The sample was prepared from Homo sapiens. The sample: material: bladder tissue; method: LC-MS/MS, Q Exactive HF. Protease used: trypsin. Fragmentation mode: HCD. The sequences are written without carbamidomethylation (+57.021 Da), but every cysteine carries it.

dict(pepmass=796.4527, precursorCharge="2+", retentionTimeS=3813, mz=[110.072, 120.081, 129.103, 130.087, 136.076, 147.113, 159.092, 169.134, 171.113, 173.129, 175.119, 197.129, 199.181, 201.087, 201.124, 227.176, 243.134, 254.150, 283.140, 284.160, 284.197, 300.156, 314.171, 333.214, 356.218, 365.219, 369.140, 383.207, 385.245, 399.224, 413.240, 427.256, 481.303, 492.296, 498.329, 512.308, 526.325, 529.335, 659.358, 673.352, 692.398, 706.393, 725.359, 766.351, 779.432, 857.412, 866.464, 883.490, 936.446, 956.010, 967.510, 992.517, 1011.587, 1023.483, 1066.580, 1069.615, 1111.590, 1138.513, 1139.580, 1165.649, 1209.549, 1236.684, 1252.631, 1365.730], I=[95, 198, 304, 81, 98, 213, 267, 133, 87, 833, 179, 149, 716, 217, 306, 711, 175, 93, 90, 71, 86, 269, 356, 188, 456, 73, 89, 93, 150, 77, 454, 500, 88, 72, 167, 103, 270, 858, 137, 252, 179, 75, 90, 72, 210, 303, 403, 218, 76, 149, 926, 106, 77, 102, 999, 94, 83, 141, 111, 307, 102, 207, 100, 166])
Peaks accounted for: 147.113 y1, 333.214 y3, 529.335 y5, 692.398 y6, 779.432 y7, 866.464 y8, 967.510 y9, 1066.580 y10, 1165.649 y11, 1236.684 y12, 1365.730 y13, 227.176 b2, 356.218 b3, 427.256 b4, 526.325 b5, 129.103 y1-H2O, 130.087 y1-NH3, 512.308 y5-NH3, 199.181 a2, 498.329 a5, 169.134 internal PV-CO, 171.113 internal AV, 173.129 internal VT-CO, 197.129 internal PV, 201.087 internal EA, 201.124 internal VT, 243.134 internal LE, 284.160 internal PVS, 300.156 internal EAV, 314.171 internal LEA, 399.224 internal EAVV, 413.240 internal LEAV, 136.076 imm Y
Putative peptide: ILEAVVTSSYPVSVK (near certain)
Elemental formula: C73H122N16O23 | Theoretical neutral mass: 1590.8869 Da | Explained intensity: 74% | Bonds covered: 11 of 14 | Species: Homo sapiens | Precursor neutral mass: 1590.891 Da